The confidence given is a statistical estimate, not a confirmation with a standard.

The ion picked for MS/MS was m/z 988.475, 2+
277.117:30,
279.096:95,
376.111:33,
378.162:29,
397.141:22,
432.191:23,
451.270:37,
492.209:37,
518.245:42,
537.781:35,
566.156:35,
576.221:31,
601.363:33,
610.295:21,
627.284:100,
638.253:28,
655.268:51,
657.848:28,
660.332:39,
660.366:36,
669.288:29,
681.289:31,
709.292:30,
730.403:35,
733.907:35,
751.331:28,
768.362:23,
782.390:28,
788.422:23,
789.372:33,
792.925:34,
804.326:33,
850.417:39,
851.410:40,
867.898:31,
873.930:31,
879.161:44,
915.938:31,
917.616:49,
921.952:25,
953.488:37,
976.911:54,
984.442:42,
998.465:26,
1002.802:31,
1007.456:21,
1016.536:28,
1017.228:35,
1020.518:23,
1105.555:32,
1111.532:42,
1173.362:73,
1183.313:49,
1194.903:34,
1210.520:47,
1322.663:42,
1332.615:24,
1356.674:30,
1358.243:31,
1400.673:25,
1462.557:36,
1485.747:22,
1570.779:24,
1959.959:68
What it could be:
  DYVNYIDTVVLDEFDR (confidence 90%)
Theoretical neutral mass: 1974.9211 Da
Matched intensity: 17%
Bond coverage: 7 of 15
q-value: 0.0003
Protein match: Dynein axonemal heavy chain 17 (Dnah17, Q69Z23)
Position in protein: 858-873
Residues whose order the peaks leave open: D1-Y2, D7-T8, V9-L11, D12-R16
Labelled peaks:
| m/z | ion |
|---|---|
| 681.289 | y5 |
| 279.096 | b2 |
| 378.162 | b3 |
| 492.209 | b4 |
| 655.268 | b5 |
| 768.362 | b6 |
| 984.442 | b8 |
| 921.952 | y15-H2O 2+ |
| 638.253 | b5-NH3 |
| 751.331 | b6-NH3 |

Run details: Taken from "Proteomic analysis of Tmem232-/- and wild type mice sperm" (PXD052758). The sample originates from Mus musculus. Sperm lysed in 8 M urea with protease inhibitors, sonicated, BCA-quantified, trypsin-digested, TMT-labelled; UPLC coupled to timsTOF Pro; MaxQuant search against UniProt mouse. Conditions of this sample: material: sperm from caudal epididymis; time: 8 weeks old; multiplexed genotypes: Tmem232 knockout and wild type. Digestion of the proteins employed trypsin. The instrument in this experiment was timsTOF Pro. Multiply charged fragments may be listed at their singly charged m/z, since the data were charge-deconvoluted.